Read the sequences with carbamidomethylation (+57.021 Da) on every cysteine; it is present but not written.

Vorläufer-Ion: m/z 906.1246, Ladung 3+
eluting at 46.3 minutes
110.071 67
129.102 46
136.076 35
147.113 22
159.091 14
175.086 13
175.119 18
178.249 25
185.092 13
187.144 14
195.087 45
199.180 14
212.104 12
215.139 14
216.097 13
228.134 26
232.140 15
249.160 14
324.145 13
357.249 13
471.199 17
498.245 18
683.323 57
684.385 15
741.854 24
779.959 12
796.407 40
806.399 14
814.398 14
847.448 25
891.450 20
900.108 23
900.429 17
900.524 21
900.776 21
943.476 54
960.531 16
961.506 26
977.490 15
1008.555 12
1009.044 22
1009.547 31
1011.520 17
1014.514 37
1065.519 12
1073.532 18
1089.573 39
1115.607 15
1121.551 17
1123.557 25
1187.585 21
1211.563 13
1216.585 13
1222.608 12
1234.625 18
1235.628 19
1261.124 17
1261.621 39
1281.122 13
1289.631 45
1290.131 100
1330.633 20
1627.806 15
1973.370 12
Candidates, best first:
1) KQWQIYIEPSINW(ox)AFLGQHEGR (highly likely)
PTMs: oxidation on W13
Formula: C126H182N34O34
Calculated monoisotopic mass: 2715.3558 Da
Error: -1.4 ppm
Explained intensity: 35%
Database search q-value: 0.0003
Neutral mass: 2715.352 Da
Order not shown by the fragments: K1-Q4, P9-I11, G17-Q18, H19-E20
Annotation: 175.12 y_1; 232.14 y_2; 498.25 y_4; 683.32 y_6; 796.41 y_7; 943.48 y_8; 1014.51 y_9; 1216.59 y_10; 1330.63 y_11; 1627.81 y_14; 814.40 y_14^2; 1073.53 y_18^2; 684.39 b_5; 847.45 b_6; 960.53 b_7; 1089.57 b_8; 110.07 immonium H; 136.08 immonium Y; 159.09 immonium W

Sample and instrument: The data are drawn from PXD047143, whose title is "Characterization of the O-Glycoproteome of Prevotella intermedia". The sample was sourced from Prevotella intermedia ATCC 25611 = DSM 20706. Conditions of this sample: strain: ATCC 25611. Digested with trypsin. The measurements were made on Orbitrap Fusion Lumos.